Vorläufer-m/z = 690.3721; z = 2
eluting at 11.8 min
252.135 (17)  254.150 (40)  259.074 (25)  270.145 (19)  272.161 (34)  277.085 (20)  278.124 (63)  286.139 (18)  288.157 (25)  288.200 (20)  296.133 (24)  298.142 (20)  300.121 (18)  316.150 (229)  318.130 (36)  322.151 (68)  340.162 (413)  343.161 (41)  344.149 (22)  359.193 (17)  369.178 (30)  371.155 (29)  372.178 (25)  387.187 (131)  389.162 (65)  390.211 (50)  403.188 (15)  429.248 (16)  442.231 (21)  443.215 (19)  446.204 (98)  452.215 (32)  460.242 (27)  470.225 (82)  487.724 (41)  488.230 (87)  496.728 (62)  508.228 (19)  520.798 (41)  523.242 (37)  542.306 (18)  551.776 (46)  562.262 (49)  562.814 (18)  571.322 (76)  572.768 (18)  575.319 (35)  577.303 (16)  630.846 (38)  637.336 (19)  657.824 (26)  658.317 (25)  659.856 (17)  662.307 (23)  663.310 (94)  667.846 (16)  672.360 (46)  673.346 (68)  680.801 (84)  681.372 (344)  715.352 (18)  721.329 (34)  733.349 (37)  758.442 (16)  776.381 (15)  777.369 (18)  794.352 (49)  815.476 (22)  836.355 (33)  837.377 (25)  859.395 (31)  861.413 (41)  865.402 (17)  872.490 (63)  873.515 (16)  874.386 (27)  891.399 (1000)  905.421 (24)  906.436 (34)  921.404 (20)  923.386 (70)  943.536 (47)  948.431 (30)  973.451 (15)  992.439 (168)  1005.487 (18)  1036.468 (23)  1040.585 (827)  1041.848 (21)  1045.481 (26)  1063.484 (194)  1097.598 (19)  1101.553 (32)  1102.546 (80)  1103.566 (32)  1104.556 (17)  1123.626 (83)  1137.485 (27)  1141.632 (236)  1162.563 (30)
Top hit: THTPAGGTVQVVGR
P(correct): 0.90
PTMs: none; Chemical formula: C58H98N20O19; Cleavages seen: 6 of 13; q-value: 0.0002
Fragment assignments:
758.442 y7
815.476 y8
872.490 y9
943.536 y10
1040.585 y11
520.798 y11(2+)
1141.632 y12
571.322 y12(2+)
340.162 b3
1123.626 y12-H2O
562.814 y12-NH3(2+)
630.846 y13-H2O(2+)
322.151 b3-H2O
681.372 precursor-H2O(2+)
252.135 int. TPA-H2O
270.145 int. TPA
Looks chimeric with: TDVATPMTGDSQR (2+), giving b3 316.150, b4 387.187, y3 390.211, y5 562.262, y6 663.310, y7 794.352, y8 891.399, y10 1063.484

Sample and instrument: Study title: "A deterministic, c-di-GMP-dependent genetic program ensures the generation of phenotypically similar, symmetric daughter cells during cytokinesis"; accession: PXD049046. The sample was taken from Myxococcus xanthus. The sample: material: cells; treatment: biotin 100 µM and cephalexin 35 µg/ml; time: 4 h; medium: 1% CTT liquid medium; extract: streptavidin enrichment of biotinylated proteins, on-bead tryptic digest. Proteins were proteolysed with trypsin. Fragmentation by HCD; spectra measured on Orbitrap Exploris 480.